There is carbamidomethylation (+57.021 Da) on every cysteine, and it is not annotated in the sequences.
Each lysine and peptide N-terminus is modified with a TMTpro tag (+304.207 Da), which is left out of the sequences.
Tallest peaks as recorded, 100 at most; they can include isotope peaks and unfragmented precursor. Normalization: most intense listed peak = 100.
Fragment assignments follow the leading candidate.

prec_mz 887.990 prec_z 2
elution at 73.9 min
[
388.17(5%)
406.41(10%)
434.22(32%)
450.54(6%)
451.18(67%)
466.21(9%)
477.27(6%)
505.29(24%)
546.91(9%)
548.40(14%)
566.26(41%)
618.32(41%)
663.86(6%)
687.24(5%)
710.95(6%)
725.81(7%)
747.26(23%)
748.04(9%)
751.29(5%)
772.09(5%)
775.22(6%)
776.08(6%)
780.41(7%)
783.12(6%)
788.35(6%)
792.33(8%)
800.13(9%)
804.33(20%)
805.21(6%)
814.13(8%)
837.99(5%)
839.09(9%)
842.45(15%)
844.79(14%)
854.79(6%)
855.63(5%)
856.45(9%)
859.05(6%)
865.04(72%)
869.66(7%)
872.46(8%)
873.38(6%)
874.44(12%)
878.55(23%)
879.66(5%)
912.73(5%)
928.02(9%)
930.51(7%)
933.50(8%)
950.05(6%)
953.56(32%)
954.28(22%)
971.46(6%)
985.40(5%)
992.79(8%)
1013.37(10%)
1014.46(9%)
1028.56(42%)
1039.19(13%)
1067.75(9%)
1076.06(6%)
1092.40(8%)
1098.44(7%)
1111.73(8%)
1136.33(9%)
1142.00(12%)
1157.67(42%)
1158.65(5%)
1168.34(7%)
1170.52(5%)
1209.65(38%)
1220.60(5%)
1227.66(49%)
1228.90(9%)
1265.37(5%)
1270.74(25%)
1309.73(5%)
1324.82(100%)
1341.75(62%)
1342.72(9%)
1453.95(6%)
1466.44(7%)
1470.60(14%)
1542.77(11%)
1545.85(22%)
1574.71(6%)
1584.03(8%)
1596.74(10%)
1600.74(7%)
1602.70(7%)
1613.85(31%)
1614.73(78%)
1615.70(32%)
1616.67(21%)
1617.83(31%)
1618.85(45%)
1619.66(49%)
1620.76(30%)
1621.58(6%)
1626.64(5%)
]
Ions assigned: 451.18 y1 +K | 566.26 y2 +D | 842.45 y4 +YI | 971.46 y5 +T[Formyl] | 1028.56 y6 +G | 1157.67 y7 +E | 1270.74 y8 +I | 1341.75 y9 +A | 434.22 b1 +E | 505.29 b2 +A | 618.32 b3 +I | 747.26 b4 +E | 804.33 b5 +G | 933.50 b6 +T[Formyl] | 1209.65 b8 +YI | 1324.82 b9 +D | 548.40 y2-H2O | 406.41 a1 | 477.27 a2 | 805.21 b5 iso1 | 1158.65 y7 iso1 | 1342.72 y9 iso1
Proposed peptide: EAIEGT[Formyl]YIDK, very likely, 90%
Mods: formylation on T6; Chemical formula: C67[13C]14H129N13[15N]4O26; Theoretical neutral mass: 1773.9646 Da; Share of listed intensity explained: 39%; Bond coverage: 8 of 9; Precursor neutral mass: 1773.965 Da

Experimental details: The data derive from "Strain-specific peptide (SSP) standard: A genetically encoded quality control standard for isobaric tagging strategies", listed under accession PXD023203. Taxonomy: Mus musculus. Sample details: material: liver; mixed channels: liver from 8 mouse strains (129S1/SvImJ, A/J, C57BL/6J, CAST/EiJ, NOD/ShiLtJ, NZO/HlLtJ, PWK/PhJ, WSB/EiJ). Digestion enzyme: trypsin. The fragmentation method was CID, and the measurements were made on Orbitrap Eclipse. Low-resolution MS/MS; allow 0.5 m/z on fragment masses.